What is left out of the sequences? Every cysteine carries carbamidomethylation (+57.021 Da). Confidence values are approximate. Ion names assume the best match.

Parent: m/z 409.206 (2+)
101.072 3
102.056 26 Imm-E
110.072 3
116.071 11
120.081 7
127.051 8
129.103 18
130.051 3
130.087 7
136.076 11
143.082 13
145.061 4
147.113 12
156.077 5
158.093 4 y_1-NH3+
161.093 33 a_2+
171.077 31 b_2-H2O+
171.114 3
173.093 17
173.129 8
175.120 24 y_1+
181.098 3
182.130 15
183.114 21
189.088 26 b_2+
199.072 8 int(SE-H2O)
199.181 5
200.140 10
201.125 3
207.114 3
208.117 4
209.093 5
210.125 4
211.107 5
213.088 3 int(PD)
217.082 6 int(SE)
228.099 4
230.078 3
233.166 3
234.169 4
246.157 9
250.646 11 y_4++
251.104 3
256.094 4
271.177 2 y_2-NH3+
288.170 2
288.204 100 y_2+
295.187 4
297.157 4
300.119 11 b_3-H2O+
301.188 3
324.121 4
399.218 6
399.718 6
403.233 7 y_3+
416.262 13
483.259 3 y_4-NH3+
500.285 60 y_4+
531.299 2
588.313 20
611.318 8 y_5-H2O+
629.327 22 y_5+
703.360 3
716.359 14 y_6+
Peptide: TSEPDLR, probability 0.99
Explained intensity: 56% | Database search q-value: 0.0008 | Protein: MI domain-containing protein (AXG93_960s1220, A0A176VG49) | Residues: 152-158 | Organism: Marchantia polymorpha | Order not fixed by the main ion series: none

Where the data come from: The specimen is from Marchantia polymorpha. Digested with trypsin. Recorded with HCD fragmentation (instrument: Q Exactive).